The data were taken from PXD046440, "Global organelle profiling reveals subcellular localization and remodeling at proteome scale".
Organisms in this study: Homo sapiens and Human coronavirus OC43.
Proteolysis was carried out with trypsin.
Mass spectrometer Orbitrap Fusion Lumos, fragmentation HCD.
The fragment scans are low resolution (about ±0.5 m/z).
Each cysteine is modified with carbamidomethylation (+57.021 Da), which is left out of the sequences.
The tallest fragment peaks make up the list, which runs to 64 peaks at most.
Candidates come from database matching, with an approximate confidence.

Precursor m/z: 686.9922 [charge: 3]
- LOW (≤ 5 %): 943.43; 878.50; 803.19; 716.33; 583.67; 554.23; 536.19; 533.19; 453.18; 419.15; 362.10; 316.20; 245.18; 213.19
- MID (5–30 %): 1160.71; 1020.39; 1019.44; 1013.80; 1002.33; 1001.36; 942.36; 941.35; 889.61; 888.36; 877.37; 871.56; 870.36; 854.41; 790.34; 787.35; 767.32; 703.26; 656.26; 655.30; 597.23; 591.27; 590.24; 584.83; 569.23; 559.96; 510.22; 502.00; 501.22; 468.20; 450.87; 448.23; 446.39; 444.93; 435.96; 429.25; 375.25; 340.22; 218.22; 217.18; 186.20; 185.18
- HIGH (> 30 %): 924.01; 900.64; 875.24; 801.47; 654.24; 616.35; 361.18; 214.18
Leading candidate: PLEQTFATMVSSLGSGM(ox)MR
Confidence in the match: uncertain, 55%
Other contenders: PLEQTFATMVSSLGSGMM(ox)R (uncertain, 40%)
Measured neutral mass: 2057.955 Da
Assignments (best match): 340.22 -> b3, 444.93 -> b8++, 453.18 -> y3, 468.20 -> b4, 501.22 -> b9-H2O++, 510.22 -> y4, 559.96 -> b10++, 569.23 -> b5, 597.23 -> y5, 654.24 -> y6, 655.30 -> y6 13C, 703.26 -> b13++, 716.33 -> b6, 767.32 -> y7, 787.35 -> b7, 854.41 -> y8, 870.36 -> b8-H2O, 877.37 -> b17++, 888.36 -> b8, 941.35 -> y9, 942.36 -> y9 13C, 1001.36 -> b9-H2O, 1019.44 -> b9, 1020.39 -> b9 13C